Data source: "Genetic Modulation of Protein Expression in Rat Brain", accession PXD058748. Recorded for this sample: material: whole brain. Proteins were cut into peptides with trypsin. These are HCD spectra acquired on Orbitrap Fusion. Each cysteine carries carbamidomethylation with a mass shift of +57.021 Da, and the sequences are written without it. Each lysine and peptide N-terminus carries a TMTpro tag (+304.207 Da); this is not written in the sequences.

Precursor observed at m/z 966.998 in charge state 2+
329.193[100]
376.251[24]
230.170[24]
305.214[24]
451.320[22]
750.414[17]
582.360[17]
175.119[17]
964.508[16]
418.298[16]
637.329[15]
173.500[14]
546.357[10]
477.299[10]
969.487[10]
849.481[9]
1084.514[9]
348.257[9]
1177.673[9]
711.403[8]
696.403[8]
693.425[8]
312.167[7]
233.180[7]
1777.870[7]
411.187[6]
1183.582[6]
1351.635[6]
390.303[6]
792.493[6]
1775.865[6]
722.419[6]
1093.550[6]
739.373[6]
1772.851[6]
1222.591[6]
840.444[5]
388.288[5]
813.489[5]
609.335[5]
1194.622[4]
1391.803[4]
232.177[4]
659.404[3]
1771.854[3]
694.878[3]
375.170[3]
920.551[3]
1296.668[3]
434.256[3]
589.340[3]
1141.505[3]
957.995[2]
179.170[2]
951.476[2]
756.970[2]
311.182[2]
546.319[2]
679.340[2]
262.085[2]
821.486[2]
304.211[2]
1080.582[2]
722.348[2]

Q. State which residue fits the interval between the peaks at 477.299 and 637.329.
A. The gap is 160.030, which matches cysteine (C) with carbamidomethylation, residue mass 160.031.

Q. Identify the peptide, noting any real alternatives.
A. ATCLVDEEEMK (0.99)

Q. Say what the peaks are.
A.
ion	m/z
y1	451.320
y2	582.360
y3	711.403
y4	840.444
y5	969.487
y6	1084.514
y7	1183.582
y8	1296.668
b1	376.251
b2	477.299
b3	637.329
b4	750.414
b5	849.481
b6	964.508
b7	1093.550
b8	1222.591
b9	1351.635
y5-18	951.476
a1	348.257
a3	609.335
a4	722.419
a5	821.486
prec-18(2+)	957.995
int(TCL)	375.170
tag ion	305.214

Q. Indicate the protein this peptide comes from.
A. Inter-alpha-trypsin inhibitor heavy chain H1 (Itih1, B2RYM3), residues 532 to 542.